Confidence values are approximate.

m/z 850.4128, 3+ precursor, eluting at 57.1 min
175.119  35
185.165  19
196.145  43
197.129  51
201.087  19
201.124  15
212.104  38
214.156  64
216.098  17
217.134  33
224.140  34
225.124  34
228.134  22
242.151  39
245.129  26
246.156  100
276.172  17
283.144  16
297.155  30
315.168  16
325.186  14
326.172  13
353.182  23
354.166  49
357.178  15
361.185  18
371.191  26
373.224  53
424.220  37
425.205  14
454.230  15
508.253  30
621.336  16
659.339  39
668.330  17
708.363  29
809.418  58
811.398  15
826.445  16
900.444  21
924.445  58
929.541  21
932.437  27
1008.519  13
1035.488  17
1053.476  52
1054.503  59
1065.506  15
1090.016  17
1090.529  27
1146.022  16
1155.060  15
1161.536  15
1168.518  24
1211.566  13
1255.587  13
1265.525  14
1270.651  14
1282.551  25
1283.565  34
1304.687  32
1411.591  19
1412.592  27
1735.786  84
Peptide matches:
1. QLEAPFKPNIENDEDTSLFDAR (confidence 99%)
PTMs: none
Elemental formula: C111H169N29O40
Calculated monoisotopic mass: 2548.2082 Da
Mass error: +3.3 ppm
Share of listed intensity explained: 75%
Precursor neutral mass: 2548.217 Da
Fragment matches: 246.156 [y(2)], 1735.786 [y(15)], 214.156 [a(2)], 1054.503 [y(18)^2], 809.418 [y(7)], 924.445 [y(8)], 373.224 [internal PFK], 1053.476 [y(9)], 354.166 [b(3)-17], 242.151 [b(2)], 212.104 [internal PN], 424.220 [b(4)-18], 175.119 [y(1)], 225.124 [b(2)-17], 1283.565 [y(11) iso1], 224.140 [b(2)-18], 217.134 [internal PF-28], 508.253 [y(4)], 708.363 [y(6)], 932.437 [y(16)^2], 1412.592 [y(12) iso1], 245.129 [internal PF], 371.191 [b(3)], 1282.551 [y(11)], 1168.518 [y(10)], 353.182 [b(3)-18], 228.134 [internal NI], 1411.591 [y(12)], 201.087 [internal EA], 361.185 [y(3)], 1090.016 [y(19)^2], 276.172 [internal FK], 668.330 [b(6)-18], 1035.488 [y(9)-18], 621.336 [y(5)], 1146.022 [y(20)-17^2], 454.230 [internal PNIE], 357.178 [internal NIE], 201.124 [internal SL], 1265.525 [y(11)-17], 325.186 [internal PNI], 425.205 [b(4)-17], 1008.519 [b(9)-17]

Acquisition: Proteins were proteolysed with trypsin. The fragmentation method was HCD.